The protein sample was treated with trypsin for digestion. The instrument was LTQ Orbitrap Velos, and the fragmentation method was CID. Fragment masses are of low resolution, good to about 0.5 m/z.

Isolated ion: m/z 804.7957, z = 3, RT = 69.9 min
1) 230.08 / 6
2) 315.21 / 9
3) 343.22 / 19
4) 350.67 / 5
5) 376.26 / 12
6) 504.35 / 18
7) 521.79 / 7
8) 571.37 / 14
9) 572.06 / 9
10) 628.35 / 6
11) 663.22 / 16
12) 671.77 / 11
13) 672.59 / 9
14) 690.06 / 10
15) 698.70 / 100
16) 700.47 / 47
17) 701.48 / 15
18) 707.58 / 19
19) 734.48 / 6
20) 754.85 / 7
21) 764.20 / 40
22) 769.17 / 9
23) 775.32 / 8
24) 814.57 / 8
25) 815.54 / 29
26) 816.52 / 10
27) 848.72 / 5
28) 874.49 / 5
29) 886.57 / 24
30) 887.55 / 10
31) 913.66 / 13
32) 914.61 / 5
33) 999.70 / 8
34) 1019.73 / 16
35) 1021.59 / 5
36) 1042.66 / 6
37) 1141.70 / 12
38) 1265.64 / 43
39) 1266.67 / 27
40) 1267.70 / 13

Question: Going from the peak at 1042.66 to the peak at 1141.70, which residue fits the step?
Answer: Peak-to-peak difference 99.04; matches valine (V), residue mass 99.07.

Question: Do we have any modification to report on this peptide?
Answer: Yes. To report: a TMT 6/10/11-plex tag on the N-terminus and a TMT 6/10/11-plex tag on K20.

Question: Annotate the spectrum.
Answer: 376.26 (y1); 504.35 (y3); 700.47 (y5); 350.67 (y5^2+); 815.54 (y6); 886.57 (y7); 999.70 (y8); 343.22 (b1); 814.57 (b6); 913.66 (b7); 1042.66 (b8); 521.79 (b8^2+); 1141.70 (b9); 628.35 (b10^2+); 671.77 (b11^2+); 707.58 (b12^2+); 764.20 (b13^2+); 698.70 (b12-H2O^2+); 754.85 (b13-H2O^2+); 315.21 (a1); 701.48 (y5 isotope); 816.52 (y6 isotope); 887.55 (y7 isotope); 914.61 (b7 isotope)

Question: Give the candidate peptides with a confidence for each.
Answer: (+229.16)-LGSLDVVEVNSALADPVGAK(+229.16) [0.99]

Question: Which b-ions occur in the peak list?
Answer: b1, b6, b7, b8, b9, b10, b11, b12 and b13.

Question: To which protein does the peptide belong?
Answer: Arginase (PECAL_6P12900, A0A8J2T1W6), residues 290 to 309.

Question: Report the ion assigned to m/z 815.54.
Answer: m/z 815.54 is labelled y6, which refers to the last 6 residues (DPVGAK), charge 1+.